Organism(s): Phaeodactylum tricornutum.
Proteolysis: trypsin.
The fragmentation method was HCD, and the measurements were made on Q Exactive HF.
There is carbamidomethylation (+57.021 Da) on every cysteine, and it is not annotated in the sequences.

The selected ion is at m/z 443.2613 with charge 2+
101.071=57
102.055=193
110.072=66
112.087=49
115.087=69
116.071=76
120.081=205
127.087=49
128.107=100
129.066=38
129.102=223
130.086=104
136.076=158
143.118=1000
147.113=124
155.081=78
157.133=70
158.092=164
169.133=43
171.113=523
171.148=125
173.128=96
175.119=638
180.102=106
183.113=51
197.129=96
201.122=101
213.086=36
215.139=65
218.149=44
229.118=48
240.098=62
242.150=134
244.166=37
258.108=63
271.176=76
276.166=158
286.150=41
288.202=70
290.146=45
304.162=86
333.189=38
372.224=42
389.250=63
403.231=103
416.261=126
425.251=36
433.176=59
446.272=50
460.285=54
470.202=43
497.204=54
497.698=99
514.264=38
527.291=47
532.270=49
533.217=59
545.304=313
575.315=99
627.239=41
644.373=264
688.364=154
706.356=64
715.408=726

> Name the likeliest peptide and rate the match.
1. AVAVEQLR, 99%

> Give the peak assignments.
immonium Q at 101.071, immonium E at 102.055, immonium R-NH3 at 112.087, a2 at 143.118, y1-NH3 at 158.092, b2 at 171.113, y1 at 175.119, internal VE-CO at 201.122, internal VE at 229.118, internal EQ-H2O at 240.098, b3 at 242.150, internal EQ at 258.108, y2-NH3 at 271.176, y2 at 288.202, y3 at 416.261, y4-H2O at 527.291, y4 at 545.304, y5 at 644.373, y6 at 715.408

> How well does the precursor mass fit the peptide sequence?
The deviation from the calculated m/z of 443.2613 is +0.1 ppm.

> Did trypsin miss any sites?
The peptide contains none.

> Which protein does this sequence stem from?
CHORD domain-containing protein (PTTT1_LOCUS38897, A0A8J9TTU7), residues 292 to 299.

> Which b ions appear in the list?
b2 and b3.